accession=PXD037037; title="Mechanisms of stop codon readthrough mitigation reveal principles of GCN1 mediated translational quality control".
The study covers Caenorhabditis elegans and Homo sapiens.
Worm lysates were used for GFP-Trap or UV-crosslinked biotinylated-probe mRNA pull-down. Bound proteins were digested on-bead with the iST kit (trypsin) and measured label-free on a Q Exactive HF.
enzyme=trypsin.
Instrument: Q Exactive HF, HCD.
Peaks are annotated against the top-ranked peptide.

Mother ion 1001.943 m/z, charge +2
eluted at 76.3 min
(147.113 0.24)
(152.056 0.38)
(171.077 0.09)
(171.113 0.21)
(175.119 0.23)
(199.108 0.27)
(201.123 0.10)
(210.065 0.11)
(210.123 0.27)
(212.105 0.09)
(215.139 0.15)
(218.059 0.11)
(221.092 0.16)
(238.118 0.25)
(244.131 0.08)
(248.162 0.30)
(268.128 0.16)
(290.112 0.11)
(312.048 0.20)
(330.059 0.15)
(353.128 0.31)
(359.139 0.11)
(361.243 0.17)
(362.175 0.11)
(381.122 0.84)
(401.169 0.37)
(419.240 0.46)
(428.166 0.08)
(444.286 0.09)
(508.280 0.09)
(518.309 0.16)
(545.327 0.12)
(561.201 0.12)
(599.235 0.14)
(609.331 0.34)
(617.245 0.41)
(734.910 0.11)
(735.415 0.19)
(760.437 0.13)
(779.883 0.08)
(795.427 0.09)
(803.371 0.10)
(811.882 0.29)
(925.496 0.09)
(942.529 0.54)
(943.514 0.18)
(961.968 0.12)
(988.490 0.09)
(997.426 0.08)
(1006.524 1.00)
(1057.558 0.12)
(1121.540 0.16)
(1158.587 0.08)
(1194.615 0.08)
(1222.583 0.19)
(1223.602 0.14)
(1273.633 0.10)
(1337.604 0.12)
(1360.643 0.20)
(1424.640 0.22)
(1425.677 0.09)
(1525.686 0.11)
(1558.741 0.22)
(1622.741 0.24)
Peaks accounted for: 147.113 = y1 +K, 248.162 = y2 +T, 361.243 = y3 +I, 508.280 = y4 +M(ox), 609.331 = y5 +T, 795.427 = y7 +SV, 1006.524 = y9 +PN, 1121.540 = y10 +D, 1222.583 = y11 +T, 1337.604 = y12 +D, 1424.640 = y13 +S, 1525.686 = y14 +T, 1622.741 = y15 +P, 811.882 = y15^2+, 221.092 = b2 +YG, 381.122 = b3 +C(cam), 545.327 = y5-64, 942.529 = y9-64, 1273.633 = y12-64, 779.883 = y15-64^2+, 803.371 = y15-17^2+, 353.128 = a3, 359.139 = internal C(cam)PT, 362.175 = internal TM(ox)I, 401.169 = internal PTSD, 617.245 = internal PTSDTD
Candidate peptides: {"YGC(cam)PTSDTDPNSVTM(ox)ITK": "confident"}
Molecular formula: C82H131N21O33S2 | Calculated mass: 2001.8660 Da | Intensity explained: 53% | Bond coverage: 14 of 17 | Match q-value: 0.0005 | Source protein: HTH cro/C1-type domain-containing protein (mbf-1, Q9XTV4) | Residues: 4-21 | Species: Caenorhabditis elegans